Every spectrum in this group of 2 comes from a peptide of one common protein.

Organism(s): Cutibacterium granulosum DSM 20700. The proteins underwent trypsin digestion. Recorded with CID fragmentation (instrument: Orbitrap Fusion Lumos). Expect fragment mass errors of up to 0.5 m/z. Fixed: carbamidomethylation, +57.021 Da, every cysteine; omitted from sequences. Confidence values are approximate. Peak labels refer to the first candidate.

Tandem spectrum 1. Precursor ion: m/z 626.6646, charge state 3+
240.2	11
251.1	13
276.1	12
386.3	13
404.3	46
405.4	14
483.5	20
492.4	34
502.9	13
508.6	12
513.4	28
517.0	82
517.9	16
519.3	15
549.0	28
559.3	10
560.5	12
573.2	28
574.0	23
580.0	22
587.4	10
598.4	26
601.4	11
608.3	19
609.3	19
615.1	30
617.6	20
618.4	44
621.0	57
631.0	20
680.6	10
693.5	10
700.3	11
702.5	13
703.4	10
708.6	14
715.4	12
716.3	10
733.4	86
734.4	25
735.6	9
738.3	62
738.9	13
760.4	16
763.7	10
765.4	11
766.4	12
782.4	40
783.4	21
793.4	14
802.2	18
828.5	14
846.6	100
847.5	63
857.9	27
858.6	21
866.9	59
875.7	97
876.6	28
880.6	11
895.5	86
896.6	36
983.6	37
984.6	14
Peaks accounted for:
| m/z | ion |
|---|---|
| 276.1 | y2 |
| 404.3 | y3 |
| 519.3 | y4 |
| 618.4 | y5 |
| 733.4 | y6 |
| 846.6 | y7 |
| 983.6 | y8 |
| 492.4 | y8 2+ |
| 549.0 | y9 2+ |
| 598.4 | y10 2+ |
| 708.6 | y12 2+ |
| 875.7 | y15 2+ |
| 782.4 | b7 |
| 895.5 | b8 |
| 517.0 | b9 2+ |
| 631.0 | b11 2+ |
| 680.6 | b12 2+ |
| 738.3 | b13 2+ |
| 802.2 | b14 2+ |
| 866.9 | b15 2+ |
| 386.3 | y3-H2O |
| 828.5 | y7-H2O |
| 608.3 | b5-H2O |
| 765.4 | y13 2+ or b7-NH3 |
| 621.0 | precursor-H2O 3+ |
| 405.4 | y3 isotope |
| 734.4 | y6 isotope |
| 783.4 | b7 isotope |
| 847.5 | y7 isotope |
| 896.6 | b8 isotope |
| 984.6 | y8 isotope |
First choice: KGYNYGVIHLDVDKEK [99%]

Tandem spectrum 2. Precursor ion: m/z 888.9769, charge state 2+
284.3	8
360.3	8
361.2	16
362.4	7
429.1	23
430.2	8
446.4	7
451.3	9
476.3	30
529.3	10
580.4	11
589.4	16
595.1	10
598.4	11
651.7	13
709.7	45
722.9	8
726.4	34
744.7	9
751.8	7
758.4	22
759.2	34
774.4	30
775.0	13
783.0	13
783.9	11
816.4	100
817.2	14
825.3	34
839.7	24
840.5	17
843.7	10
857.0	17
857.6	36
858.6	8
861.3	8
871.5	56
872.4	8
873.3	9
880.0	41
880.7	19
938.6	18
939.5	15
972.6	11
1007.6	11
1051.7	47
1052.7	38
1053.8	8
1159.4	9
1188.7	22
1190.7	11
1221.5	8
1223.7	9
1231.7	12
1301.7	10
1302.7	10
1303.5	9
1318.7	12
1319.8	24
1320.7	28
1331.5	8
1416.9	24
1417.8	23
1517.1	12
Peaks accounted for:
| m/z | ion |
|---|---|
| 361.2 | y3 |
| 476.3 | y4 |
| 589.4 | y5 |
| 726.4 | y6 |
| 1051.7 | b9 |
| 1188.7 | b10 |
| 595.1 | b10 2+ |
| 1301.7 | b11 |
| 1416.9 | b12 |
| 938.6 | y8 or b8 |
| 880.0 | precursor-H2O 2+ |
| 1052.7 | b9 isotope |
First choice: RKGYNYGVIHLDVDK [99%]

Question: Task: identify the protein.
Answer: 30S ribosomal protein S30 (H641_02287, U1FF52).

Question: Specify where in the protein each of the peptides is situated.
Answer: RKGYNYGVIHLDVDK (187-201), KGYNYGVIHLDVDKEK (188-203).

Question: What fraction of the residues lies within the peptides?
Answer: Covered: 17 of 203 residues = 8%.